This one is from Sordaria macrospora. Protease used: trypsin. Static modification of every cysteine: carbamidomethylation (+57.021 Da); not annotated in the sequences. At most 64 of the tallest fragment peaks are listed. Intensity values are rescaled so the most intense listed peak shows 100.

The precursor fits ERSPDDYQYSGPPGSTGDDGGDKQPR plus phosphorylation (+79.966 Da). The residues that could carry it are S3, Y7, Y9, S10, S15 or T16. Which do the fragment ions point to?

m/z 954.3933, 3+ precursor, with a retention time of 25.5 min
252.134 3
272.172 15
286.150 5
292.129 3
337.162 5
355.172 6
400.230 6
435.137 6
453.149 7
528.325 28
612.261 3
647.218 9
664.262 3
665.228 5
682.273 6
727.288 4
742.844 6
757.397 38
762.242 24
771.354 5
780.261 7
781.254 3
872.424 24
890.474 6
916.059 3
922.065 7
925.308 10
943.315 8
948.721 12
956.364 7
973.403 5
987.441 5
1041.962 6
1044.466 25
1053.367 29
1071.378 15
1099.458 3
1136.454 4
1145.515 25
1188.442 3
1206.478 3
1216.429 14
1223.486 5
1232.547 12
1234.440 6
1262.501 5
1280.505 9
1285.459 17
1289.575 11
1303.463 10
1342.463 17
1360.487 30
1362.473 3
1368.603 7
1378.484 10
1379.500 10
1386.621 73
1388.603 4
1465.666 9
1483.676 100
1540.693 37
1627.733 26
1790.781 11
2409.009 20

Modification site S3, peptide ERS[Phospho]PDDYQYSGPPGSTGDDGGDKQPR. Agreement with b3 at 453.149, b6 at 780.261 and y23 at 2409.009 is found for S3 but not for Y7. Modification at S3 explains b8 at 1071.378, y18 at 1790.781 and y23 at 2409.009; modification at Y9 does not. A modification at S3 accounts for b8 at 1071.378, y17 at 1627.733 and y23 at 2409.009, whereas one at S10 does not.

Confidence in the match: very strong
Matched peaks:
mz,ion
252.134,int GPP
272.172,y2
286.150,b2
292.129,int YQ
355.172,b3-H3PO4
400.230,y3
435.137,b3-H2O
453.149,b3
528.325,y4
647.218,b5-H2O
665.228,b5
682.273,b6-H3PO4
757.397,y7
762.242,b6-H2O
780.261,b6
872.424,y8
925.308,b7-H2O
943.315,b7
948.721,p-NH3(3+)
973.403,b8-H3PO4
987.441,y9
1044.466,y10
1053.367,b8-H2O
1071.378,b8
1136.454,b9-H3PO4
1145.515,y11
1216.429,b9-H2O
1223.486,b10-H3PO4
1232.547,y12
1234.440,b9
1280.505,b11-H3PO4
1289.575,y13
1303.463,b10-H2O
1360.487,b11-H2O
1368.603,y14-H2O
1378.484,b11
1379.500,b11 iso1
1386.621,y14
1465.666,y15-H2O
1483.676,y15
1540.693,y16
1627.733,y17
1790.781,y18
2409.009,y23